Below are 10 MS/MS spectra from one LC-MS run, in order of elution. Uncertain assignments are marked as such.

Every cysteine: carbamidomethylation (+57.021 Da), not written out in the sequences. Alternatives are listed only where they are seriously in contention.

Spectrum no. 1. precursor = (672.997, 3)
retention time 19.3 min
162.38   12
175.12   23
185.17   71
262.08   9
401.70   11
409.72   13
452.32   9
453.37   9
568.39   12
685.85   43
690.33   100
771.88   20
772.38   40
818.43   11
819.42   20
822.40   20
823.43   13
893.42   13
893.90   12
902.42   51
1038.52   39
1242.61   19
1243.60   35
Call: VLCTGDKGFGYKGSSFHR at M+1
Certainty: 0.99
PTMs: only the fixed ones
Elemental formula: C89H134N26O26S
Matched intensity: 84%
Backbone bonds with an ion: 9 of 17
Order taken from the database: V1-L2, G5-D6, G8-F9, G10-Y11, G13-H17
Peak assignments: 690.33 = y6; 185.17 = a2; 902.42 = y16^2; 685.85 = y12^2; 772.38 = y14^2+i; 1038.52 = y9; 1243.60 = y11+i; 175.12 = y1; 822.40 = y15^2; 771.88 = y14^2; 1242.61 = y11; 893.42 = y16-18^2; 409.72 = y7^2; 893.90 = y16-17^2; 818.43 = y7

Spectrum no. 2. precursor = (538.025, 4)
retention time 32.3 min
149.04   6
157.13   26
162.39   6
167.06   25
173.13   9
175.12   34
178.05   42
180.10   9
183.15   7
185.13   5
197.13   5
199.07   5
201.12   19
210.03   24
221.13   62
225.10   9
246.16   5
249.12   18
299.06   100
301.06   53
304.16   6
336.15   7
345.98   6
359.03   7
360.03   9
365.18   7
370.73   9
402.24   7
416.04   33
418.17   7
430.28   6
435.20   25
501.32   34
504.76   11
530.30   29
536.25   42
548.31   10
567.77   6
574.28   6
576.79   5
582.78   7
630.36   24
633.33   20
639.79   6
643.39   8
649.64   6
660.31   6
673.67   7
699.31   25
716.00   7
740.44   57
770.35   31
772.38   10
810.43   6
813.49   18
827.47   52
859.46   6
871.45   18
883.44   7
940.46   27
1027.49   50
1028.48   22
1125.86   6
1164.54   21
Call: IAGASEKDIVHSGLAYTMER at M+1
Certainty: 0.99
PTMs: none
Elemental formula: C92H150N26O31S
Matched intensity: 30%
Backbone bonds with an ion: 13 of 19
Order taken from the database: I1-A2, G3-E6, K7-D8, I9-V10
Peak assignments: 1027.49 = y9; 536.25 = y4; 175.12 = y1; 770.35 = y6; 940.46 = y8; 157.13 = a2; 699.31 = y5; 435.20 = y3; 1164.54 = y10; 633.33 = b13^2; 772.38 = b8; 883.44 = y7; 336.15 = internal AYT; 582.78 = y10^2; 418.17 = y3-17; 810.43 = y14^2; 304.16 = y2; 185.13 = b2

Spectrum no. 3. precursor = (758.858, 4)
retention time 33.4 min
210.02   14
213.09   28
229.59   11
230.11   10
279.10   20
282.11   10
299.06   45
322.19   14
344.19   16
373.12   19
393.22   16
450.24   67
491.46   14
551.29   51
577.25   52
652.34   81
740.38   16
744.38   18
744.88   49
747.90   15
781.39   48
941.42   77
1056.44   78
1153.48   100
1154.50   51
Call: TGGKPVKTAFVDNDGIYDPDCETTGAFR at M+1
Certainty: 0.90
PTMs: only the fixed ones
Elemental formula: C131H199N35O46S
Matched intensity: 81%
Backbone bonds with an ion: 11 of 27
Order taken from the database: T1-K4, P5-G15, I16-D18, F27-R28
Peak assignments: 1153.48 = y10; 652.34 = y6; 1056.44 = y9; 941.42 = y8; 450.24 = y4; 577.25 = y10^2; 551.29 = y5; 744.88 = b15^2+i; 781.39 = y7; 213.09 = internal DP; 279.10 = internal YD; 373.12 = internal PDC; 744.38 = b15^2; 393.22 = y3; 344.19 = b4; 322.19 = y2; 230.11 = internal TGA

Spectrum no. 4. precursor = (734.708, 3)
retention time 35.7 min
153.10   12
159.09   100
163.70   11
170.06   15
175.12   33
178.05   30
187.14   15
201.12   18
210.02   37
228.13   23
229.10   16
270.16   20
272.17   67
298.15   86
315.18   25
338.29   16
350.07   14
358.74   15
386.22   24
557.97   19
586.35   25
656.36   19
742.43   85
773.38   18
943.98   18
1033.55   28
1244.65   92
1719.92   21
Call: WKAPMIDNPNYQGVWKPR at M+2
Certainty: 0.80
Alternative assignments: WKAPMIDN[Deamidated]PNYQGVWKPR at M+1 - 0.10
Peak assignments, taking the likeliest candidate: 159.09 = imm W; 1244.65 = y10; 298.15 = b2-17; 742.43 = y6; 272.17 = y2; 175.12 = y1; 1033.55 = y8; 315.18 = b2; 586.35 = y4; 386.22 = b3; 229.10 = internal PM

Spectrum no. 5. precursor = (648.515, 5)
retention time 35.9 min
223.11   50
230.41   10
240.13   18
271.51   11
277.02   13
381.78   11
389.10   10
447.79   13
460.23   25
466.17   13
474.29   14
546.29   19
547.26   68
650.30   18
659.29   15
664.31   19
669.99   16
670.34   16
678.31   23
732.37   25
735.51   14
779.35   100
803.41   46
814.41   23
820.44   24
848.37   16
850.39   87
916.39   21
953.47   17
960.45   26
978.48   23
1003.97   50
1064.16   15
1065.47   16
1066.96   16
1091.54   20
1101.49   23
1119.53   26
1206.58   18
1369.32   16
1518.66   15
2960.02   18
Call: GFIREEANGSGISYEGNHLDIKATMSPMGR at M+1
Certainty: 0.85
Alternative assignments: other - 0.15
PTMs: none
Elemental formula: C137H217N41O46S2
Matched intensity: 56%
Backbone bonds with an ion: 14 of 29
Order taken from the database: G1-R4, N8-I12, Y14-E15, G16-L19, P27-R30
Peak assignments: 779.35 = y7; 850.39 = y8; 547.26 = y5; 1003.97 = y18^2; 803.41 = b7; 960.45 = y17^2; 460.23 = y4; 732.37 = b6; 1101.49 = b11-17; 678.31 = y6; 814.41 = y15^2; 978.48 = y9; 546.29 = y10^2; 1206.58 = y11; 1065.47 = b20-17^2; 474.29 = b4

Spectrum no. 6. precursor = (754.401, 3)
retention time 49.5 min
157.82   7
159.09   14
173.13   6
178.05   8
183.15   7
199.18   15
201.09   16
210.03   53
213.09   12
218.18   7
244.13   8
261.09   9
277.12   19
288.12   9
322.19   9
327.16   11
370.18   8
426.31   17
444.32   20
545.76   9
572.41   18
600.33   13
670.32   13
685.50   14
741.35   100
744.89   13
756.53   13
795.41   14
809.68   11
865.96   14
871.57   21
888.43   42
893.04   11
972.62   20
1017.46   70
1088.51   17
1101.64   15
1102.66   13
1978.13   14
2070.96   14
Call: KGPDGQSAFEAAETDAIKALLK at M+1
Certainty: 0.99
PTMs: none
Elemental formula: C99H162N26O34
Matched intensity: 60%
Backbone bonds with an ion: 12 of 21
Order taken from the database: K1-S7, A19-K22
Peak assignments: 741.35 = b8; 1017.46 = b10; 888.43 = b9; 871.57 = y8; 444.32 = y4; 972.62 = y9; 277.12 = internal FE; 572.41 = y5; 1088.51 = b11; 426.31 = y4-18; 201.09 = internal EA; 1101.64 = y10; 685.50 = y6; 670.32 = b7; 756.53 = y7; 213.09 = internal PD; 288.12 = internal TDA

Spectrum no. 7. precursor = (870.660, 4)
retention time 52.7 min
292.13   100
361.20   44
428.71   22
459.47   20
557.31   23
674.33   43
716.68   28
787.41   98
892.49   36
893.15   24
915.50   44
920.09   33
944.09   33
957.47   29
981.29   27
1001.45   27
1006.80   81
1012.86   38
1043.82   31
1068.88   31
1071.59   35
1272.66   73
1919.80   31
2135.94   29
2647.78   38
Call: GIYQFLCENMKSYNDACLAEGVKISPEWR at M+1
Certainty: 0.50
Alternative assignments: other - 0.50
Peak assignments: 787.41 = y6; 361.20 = y2; 915.50 = y7; 674.33 = y5; 1071.59 = y9

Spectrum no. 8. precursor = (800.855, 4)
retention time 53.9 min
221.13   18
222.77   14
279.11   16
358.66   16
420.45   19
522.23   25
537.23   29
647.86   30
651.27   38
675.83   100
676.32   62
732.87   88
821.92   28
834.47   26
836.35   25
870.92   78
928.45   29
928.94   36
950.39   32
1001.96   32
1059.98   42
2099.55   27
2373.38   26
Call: RYSDEQGNMDFDNYIGCLVRLDAMCR at M+2
Certainty: 0.90
PTMs: only the fixed ones
Elemental formula: C132H204N40O45S4
Matched intensity: 51%
Backbone bonds with an ion: 9 of 25
Order taken from the database: R1-D4, Q6-G7, M9-D10, N13-I15, G16-D22, A23-R26
Peak assignments: 675.83 = y11^2; 870.92 = y14^2; 651.27 = b5; 928.94 = y15^2+i; 950.39 = b8; 1001.96 = y16^2; 537.23 = y4; 928.45 = y15^2; 836.35 = b7; 522.23 = b4

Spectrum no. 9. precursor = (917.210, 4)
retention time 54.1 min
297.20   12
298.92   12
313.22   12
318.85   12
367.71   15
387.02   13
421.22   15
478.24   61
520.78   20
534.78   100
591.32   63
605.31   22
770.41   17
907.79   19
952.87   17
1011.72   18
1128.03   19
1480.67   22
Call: SRTPYHVNLLLAGFDETDGPGLYYMDHLSALAK at M+1
Certainty: 0.60
Alternative assignments: other - 0.40
Peak assignments: 534.78 = b9^2; 591.32 = b10^2; 478.24 = b8^2; 605.31 = b5; 421.22 = b7^2

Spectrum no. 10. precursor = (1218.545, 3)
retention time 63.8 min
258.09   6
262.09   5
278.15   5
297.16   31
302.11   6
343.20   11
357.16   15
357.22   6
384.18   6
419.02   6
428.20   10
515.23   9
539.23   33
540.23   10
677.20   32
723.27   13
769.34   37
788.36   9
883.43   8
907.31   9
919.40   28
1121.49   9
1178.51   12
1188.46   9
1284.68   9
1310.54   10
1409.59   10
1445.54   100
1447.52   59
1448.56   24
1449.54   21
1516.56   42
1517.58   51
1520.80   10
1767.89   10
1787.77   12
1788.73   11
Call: MPQASFQEMAGMVDKIVATVAPCCSGDMVTCMK at M+3
Certainty: 0.90
PTMs: only the fixed ones
Elemental formula: C150H248N40O49S8
Matched intensity: 59%
Backbone bonds with an ion: 12 of 32
Order taken from the database: M1-Q3, F6-E8, M9-A10, M12-V20, P22-C23, C24-D27, M28-V29, T30-C31, M32-K33
Peak assignments: 1445.54 = y12; 1516.56 = y13; 769.34 = y6; 539.23 = y4; 677.20 = internal PCCSGD; 297.16 = internal PQA; 919.40 = b8; 357.16 = b3; 723.27 = y12^2; 1178.51 = b11; 343.20 = internal VDK; 428.20 = b4; 1188.46 = y10; 1121.49 = b10; 515.23 = b5; 258.09 = internal PC; 357.22 = internal DKI; 262.09 = internal TC; 278.15 = y2

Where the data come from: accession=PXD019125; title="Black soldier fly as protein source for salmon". Source species: Salmo salar. The study tested how diets with graded levels of black soldier fly larvae meal or paste, replacing part of the protein of a fishmeal and plant protein control diet, affect gut health, immune response and the skin mucus proteome of pre-smolt Atlantic salmon. Seven diets (two controls, three larvae meal levels, two larvae paste levels) were fed to triplicate tanks for seven weeks, and skin mucus from three fish per diet was analysed by label-free proteomics. The sample: material: skin mucus; time: 7 weeks of feeding. enzyme=trypsin. Peptides were fragmented with HCD and the spectra were recorded on Q Exactive.